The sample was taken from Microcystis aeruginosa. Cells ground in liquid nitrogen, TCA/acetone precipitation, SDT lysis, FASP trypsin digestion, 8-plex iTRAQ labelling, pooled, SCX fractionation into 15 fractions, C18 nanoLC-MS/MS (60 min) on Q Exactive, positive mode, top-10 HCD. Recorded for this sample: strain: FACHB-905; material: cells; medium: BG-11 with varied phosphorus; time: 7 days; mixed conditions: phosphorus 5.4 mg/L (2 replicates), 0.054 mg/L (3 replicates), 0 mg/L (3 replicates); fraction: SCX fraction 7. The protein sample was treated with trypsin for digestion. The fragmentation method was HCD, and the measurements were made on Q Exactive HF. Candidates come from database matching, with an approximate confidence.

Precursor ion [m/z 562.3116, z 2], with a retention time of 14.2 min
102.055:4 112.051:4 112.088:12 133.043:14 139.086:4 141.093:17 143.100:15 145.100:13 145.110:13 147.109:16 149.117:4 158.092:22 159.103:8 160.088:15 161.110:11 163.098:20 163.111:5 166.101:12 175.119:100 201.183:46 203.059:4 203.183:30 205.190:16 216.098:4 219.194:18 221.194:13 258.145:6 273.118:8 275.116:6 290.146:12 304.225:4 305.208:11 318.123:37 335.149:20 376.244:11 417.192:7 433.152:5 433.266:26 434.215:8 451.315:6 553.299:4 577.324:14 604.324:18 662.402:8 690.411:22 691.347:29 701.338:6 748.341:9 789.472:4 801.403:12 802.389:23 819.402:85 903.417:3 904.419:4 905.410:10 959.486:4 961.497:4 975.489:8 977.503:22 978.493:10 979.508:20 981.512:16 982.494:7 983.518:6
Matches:
1) (itraq8)-QSGLVC(cam)R (99%)
Modifications: an iTRAQ 8-plex tag on the N-terminus and carbamidomethylation on C6; Formula: C39[13C]7H82N15[15N]O14S; Monoisotopic mass: 1122.6122 Da; Precursor error: -3.2 ppm; Intensity explained: 36%; Bonds covered: 6 of 6; Protein match: Fructose-1,6-bisphosphatase class 1 (fbp, B0JH56); Observed mass: 1122.609 Da; Residues the ladder does not order: none
Fragment ions: {"175.119": "y1 +R", "335.149": "y2 +C(cam)", "434.215": "y3 +V", "604.324": "y5 +GL", "691.347": "y6 +S", "433.266": "b1 +(itraq8)-Q", "577.324": "b3 +SG", "690.411": "b4 +L", "789.472": "b5 +V", "158.092": "y1-NH3", "318.123": "y2-NH3", "417.192": "y3-NH3", "553.299": "precursor-H2O++", "258.145": "internal SGL", "112.088": "imm R-NH3", "133.043": "imm C(cam)"}